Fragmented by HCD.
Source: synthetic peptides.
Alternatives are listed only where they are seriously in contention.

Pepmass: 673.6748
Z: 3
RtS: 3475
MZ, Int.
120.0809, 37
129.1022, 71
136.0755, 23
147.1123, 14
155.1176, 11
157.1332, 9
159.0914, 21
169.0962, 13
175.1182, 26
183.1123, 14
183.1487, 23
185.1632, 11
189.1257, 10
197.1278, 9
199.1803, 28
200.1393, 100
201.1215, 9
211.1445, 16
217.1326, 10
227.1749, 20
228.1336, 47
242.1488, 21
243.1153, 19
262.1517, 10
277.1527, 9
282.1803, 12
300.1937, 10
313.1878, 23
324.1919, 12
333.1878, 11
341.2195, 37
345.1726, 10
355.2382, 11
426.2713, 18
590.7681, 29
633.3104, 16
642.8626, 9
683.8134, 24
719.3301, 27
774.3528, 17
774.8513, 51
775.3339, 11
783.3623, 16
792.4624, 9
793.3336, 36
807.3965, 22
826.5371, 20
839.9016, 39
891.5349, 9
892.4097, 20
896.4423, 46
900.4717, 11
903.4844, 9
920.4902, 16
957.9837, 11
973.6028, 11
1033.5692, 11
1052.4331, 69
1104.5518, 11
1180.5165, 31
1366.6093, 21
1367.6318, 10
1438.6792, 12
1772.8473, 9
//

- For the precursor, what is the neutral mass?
  Applying (m/z − 1.00728) × 3 yields 2018.003 Da.

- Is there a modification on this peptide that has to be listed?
  Yes, the peptide bears carbamidomethylation on C9 and carbamidomethylation on C11.

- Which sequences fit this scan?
  NLLLQAWKC[Carbamidomethyl]VC[Carbamidomethyl]NWASR 99%

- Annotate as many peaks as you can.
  {"Imm-W": 159.0914, "y1": 175.1182, "internal-LL-CO": 199.1803, "a2": 200.1393, "internal-LL": 227.1749, "b2": 228.1336, "internal-LQ": 242.1488, "y2": 262.1517, "internal-LQA": 313.1878, "b3-NH3": 324.1919, "y3": 333.1878, "b3": 341.2195, "internal-LLQA": 426.2713, "y9++": 590.7681, "y5": 633.3104, "y10++": 683.8134, "y11++": 719.3301, "y12-H2O++": 774.3528, "y12-NH3++": 774.8513, "y6-H2O": 775.3339, "y12++": 783.3623, "y6": 793.3336, "y13++": 839.9016, "y7": 892.4097, "y14++": 896.4423, "y8": 1052.4331, "y9": 1180.5165, "y10": 1366.6093}

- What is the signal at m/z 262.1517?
  The signal at m/z 262.1517 is annotated y2: the last 2 residues (SR), charge 1+.

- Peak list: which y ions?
  y1, y2, y3, y5, y6, y7, y8, y9, y10, y11, y12, y13 and y14.

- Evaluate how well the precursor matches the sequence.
  The mass error is +2.3 ppm, as the calculated m/z is 673.6732.

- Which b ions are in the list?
  b2 and b3.